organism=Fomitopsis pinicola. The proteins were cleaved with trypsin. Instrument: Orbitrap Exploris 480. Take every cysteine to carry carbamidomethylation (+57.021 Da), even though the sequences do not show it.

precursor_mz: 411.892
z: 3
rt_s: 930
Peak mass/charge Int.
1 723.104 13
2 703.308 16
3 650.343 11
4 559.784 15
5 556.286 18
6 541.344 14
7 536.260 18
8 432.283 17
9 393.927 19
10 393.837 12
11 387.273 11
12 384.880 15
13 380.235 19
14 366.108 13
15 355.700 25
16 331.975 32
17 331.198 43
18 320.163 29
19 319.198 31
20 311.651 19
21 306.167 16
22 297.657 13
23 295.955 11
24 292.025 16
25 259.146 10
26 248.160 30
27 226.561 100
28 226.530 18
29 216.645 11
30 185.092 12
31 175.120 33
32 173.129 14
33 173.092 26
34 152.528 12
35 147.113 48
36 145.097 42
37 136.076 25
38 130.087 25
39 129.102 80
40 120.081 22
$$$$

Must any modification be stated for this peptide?
Yes, it has oxidation on M6.

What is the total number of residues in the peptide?
11 residues long.

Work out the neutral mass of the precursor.
1232.654 Da, which is the difference m/z − 1.00728 multiplied by 3.

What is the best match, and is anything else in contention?
GVRDQM[Oxidation]VIATK - confident

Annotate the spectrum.
147.113 [y1 +K], 248.160 [y2 +T], 319.198 [y3 +A], 432.283 [y4 +I], 216.645 [y4^2+], 556.286 [b5], 703.308 [b6 +M[Oxidation]], 130.087 [y1-17], 129.102 [a2]

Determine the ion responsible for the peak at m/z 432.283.
At m/z 432.283: y4, corresponding to the last 4 residues (IATK), charge 1+.

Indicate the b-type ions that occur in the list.
b5 and b6.

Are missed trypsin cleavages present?
1, namely after R3.

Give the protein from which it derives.
NADP-dependent oxidoreductase domain-containing protein (FOMPIDRAFT_1023018, S8EAD7, Fomitopsis schrenkii), residues 94 to 104.